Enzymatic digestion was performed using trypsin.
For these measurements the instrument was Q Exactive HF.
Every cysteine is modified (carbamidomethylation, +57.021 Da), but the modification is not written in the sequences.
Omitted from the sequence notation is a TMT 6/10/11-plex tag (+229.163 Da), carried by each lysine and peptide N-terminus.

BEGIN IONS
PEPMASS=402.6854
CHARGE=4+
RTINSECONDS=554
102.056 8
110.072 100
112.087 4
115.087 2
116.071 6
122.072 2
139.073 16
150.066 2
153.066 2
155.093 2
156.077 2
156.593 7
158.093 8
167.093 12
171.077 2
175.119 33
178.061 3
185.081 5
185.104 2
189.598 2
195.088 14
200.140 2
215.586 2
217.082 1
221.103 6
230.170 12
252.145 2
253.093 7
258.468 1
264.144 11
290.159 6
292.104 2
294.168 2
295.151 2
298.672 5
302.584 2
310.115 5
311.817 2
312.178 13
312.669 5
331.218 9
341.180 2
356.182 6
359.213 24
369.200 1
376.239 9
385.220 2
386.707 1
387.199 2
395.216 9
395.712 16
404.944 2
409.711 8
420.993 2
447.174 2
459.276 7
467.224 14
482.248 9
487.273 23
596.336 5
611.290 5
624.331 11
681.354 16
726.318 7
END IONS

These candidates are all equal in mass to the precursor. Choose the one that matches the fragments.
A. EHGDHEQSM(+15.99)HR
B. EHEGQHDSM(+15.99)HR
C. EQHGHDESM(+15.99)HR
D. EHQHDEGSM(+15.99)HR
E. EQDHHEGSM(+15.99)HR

C fits best.

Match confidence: 99%
Ions assigned: 175.119 y1, 312.178 y2, 156.593 y2^2, 359.213 b1, 487.273 b2, 624.331 b3, 312.669 b3^2, 681.354 b4, 341.180 b4^2, 409.711 b5^2, 467.224 b6^2, 311.817 b6^3, 158.093 y1-NH3, 294.168 y2-H2O, 295.151 y2-NH3, 395.216 y3-CH4SO, 482.248 y4-CH4SO, 611.290 y5-CH4SO, 726.318 y6-CH4SO, 331.218 a1, 459.276 a2, 596.336 a3, 167.093 HG-CO internal, 195.088 HG internal, 217.082 ES internal, 253.093 HD internal, 310.115 GHD internal, 447.174 HGHD internal, 102.056 imm E, 110.072 imm H, 112.087 imm R-NH3, 230.170 cleaved tag